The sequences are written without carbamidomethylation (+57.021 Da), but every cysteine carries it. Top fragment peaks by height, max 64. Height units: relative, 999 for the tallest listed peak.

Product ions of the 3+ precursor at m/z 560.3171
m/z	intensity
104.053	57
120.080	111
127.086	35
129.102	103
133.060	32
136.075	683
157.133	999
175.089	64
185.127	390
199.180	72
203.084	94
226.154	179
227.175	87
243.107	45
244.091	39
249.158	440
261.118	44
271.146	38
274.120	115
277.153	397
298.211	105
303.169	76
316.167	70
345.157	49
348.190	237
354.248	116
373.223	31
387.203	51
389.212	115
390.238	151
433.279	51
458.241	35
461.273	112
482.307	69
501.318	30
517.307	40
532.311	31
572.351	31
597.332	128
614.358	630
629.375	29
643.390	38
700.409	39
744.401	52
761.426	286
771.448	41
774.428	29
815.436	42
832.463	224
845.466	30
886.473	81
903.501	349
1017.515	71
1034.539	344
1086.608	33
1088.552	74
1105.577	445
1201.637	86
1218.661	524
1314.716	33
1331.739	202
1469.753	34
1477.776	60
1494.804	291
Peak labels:
133.060,y(1) +N
261.118,y(2) +Q
389.212,y(3) +K
517.307,y(4) +K
614.358,y(5) +P
761.426,y(6) +F
832.463,y(7) +A
903.501,y(8) +A
1034.539,y(9) +M
1105.577,y(10) +A
1218.661,y(11) +L
1331.739,y(12) +L
1494.804,y(13) +Y
185.127,b(2) +AI
348.190,b(3) +Y
461.273,b(4) +L
243.107,y(2)-H2O
244.091,y(2)-NH3
597.332,y(5)-NH3
744.401,y(6)-NH3
815.436,y(7)-NH3
886.473,y(8)-NH3
1017.515,y(9)-NH3
1088.552,y(10)-NH3
1201.637,y(11)-NH3
1314.716,y(12)-NH3
1477.776,y(13)-NH3
157.133,a(2)
433.279,a(4)
175.089,int(AM-CO)
199.180,int(LL-CO)
203.084,int(AM)
226.154,int(PK)
227.175,int(LL)
249.158,int(IY-CO)
274.120,int(AMA)
277.153,int(IY)
298.211,int(LLA)
316.167,int(LAM)
345.157,int(AMAA)
354.248,int(PKK)
373.223,int(FPK)
387.203,int(LAMA)
390.238,int(IYL)
482.307,int(PKKQ)
501.318,int(FPKK)
104.053,imm(M)
120.080,imm(F)
136.075,imm(Y)
Leading candidate: AIYLLAMAAFPKKQN, near certain
Elemental formula: C79H127N19O19S
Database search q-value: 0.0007
Order not fixed by the main ion series: A1-I2

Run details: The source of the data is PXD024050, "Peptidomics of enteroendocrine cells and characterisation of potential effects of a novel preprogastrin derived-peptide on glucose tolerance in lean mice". The sample was prepared from Mus musculus. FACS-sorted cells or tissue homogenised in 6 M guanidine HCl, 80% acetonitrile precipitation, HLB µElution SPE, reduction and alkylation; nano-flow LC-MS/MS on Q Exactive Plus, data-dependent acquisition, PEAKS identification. The peptides went into the measurement without being digested by a protease.